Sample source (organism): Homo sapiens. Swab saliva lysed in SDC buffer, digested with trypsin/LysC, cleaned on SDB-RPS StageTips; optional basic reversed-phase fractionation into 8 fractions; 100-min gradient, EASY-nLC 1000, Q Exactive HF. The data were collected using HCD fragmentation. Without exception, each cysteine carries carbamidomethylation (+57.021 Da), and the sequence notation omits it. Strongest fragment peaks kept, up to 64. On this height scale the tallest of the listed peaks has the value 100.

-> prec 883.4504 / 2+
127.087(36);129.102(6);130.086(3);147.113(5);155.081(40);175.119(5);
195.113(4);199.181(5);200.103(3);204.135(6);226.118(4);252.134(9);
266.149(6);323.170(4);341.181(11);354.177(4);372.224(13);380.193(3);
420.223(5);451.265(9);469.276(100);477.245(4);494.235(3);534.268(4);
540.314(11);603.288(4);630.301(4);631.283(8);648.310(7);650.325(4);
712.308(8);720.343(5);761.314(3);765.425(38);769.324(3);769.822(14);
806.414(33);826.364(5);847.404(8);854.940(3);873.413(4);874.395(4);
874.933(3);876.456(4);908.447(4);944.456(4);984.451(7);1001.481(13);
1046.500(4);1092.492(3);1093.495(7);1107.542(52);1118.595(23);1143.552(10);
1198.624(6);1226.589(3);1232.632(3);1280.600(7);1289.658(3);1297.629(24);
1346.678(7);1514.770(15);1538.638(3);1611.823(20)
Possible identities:
1) GPPPAGGNPQQPQAPPAGK (firm)
Modified residues: none; Molecular formula: C77H120N24O24; Calculated monoisotopic mass: 1764.8907 Da; Error: -2.5 ppm; Bonds covered: 14 of 18; Protein match: Basic salivary proline-rich protein 4 (PRB4, P10163); Organism: Homo sapiens; Precursor neutral mass: 1764.886 Da; Order not fixed by the main ion series: P4-A5, P9-Q10, P12-Q13, P16-A17
Assignments:
127.087	a2
129.102	y1-H2O
130.086	y1-NH3
147.113	y1
155.081	b2
195.113	int PP
200.103	int QA
204.135	y2
226.118	int PQ
252.134	b3
266.149	int PPA
323.170	int PPAG
354.177	int PQQ
372.224	y4
380.193	int PPAGG
420.223	b5
469.276	y5
477.245	b6
494.235	int PPAGGN
534.268	b7
540.314	y6
630.301	b8-H2O
631.283	b8-NH3
648.310	b8
650.325	int PQQPQA
765.425	y8
806.414	y17^2+
854.940	y18^2+
873.413	b10
874.933	prec-NH3^2+
876.456	y9-NH3
984.451	b11-NH3
1001.481	b11
1118.595	y11
1226.589	b13
1232.632	y12
1280.600	b14-NH3
1289.658	y13
1297.629	b14
1346.678	y14
1514.770	y16
1611.823	y17